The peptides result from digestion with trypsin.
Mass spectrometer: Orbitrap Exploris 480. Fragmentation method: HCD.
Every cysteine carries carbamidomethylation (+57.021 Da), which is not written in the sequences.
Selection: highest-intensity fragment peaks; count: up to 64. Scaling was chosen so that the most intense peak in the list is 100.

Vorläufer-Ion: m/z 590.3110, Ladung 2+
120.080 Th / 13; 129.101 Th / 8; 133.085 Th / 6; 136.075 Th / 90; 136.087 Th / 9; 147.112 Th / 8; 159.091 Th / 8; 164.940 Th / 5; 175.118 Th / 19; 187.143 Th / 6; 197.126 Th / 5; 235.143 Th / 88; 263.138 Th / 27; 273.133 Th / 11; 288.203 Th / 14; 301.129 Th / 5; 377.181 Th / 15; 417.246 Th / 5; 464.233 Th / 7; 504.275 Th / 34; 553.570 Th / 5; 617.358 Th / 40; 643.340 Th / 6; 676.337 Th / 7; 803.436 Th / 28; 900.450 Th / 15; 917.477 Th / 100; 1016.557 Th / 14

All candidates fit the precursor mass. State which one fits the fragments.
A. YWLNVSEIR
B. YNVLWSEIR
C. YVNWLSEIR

Answer C: YVNWLSEIR.

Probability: 0.99
Matched peaks:
917.48,y7
136.08,immonium Y
235.14,a2
617.36,y5
504.28,y4
803.44,y6
263.14,b2
175.12,y1
377.18,b3
900.45,y7-NH3
288.20,y2
1016.56,y8
273.13,int. NW-CO
159.09,immonium W
676.34,b5
417.25,y3
301.13,int. NW